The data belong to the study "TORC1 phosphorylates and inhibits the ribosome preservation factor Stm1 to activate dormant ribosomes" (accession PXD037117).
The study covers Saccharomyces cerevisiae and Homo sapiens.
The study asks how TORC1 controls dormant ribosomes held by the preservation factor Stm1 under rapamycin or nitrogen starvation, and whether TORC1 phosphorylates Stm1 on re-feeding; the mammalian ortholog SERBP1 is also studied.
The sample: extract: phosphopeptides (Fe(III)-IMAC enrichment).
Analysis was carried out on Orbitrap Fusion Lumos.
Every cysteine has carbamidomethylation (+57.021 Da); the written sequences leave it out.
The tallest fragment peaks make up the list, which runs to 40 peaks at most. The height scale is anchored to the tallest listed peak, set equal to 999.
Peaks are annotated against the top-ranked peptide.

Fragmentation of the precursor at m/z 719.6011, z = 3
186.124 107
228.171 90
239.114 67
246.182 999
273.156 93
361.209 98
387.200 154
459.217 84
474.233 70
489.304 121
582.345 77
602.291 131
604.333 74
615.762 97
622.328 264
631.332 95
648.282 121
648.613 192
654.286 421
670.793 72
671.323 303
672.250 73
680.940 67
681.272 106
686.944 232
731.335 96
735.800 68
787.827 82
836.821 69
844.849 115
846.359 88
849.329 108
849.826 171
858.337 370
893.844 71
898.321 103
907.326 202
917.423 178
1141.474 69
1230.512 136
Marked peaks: {"y2": 246.182, "y3": 361.209, "y4": 489.304, "y5": 604.333, "b3": 273.156, "b4": 387.200, "b5": 474.233, "b6": 602.291, "b7": 731.335, "b8": 846.359, "y2-18": 228.171, "y8-98": 917.423, "y8-98^2": 459.217, "y14-98^2": 836.821, "y15-98^2": 893.844, "b16-98^2": 907.326, "prec-98^3": 686.944, "int GK": 186.124}
Candidate: SGKNSQEDS(+79.97)EDS(+79.97)EDKDVK (very high)
PTMs: phosphorylation on S9 and phosphorylation on S12; Monoisotopic mass: 2155.7832 Da; Mass error: -0.8 ppm; Matched intensity: 48%; Bonds covered: 10 of 17; Precursor neutral mass: 2155.781 Da; Order not fixed by the main ion series: S1-K3, S9-E13, V17-K18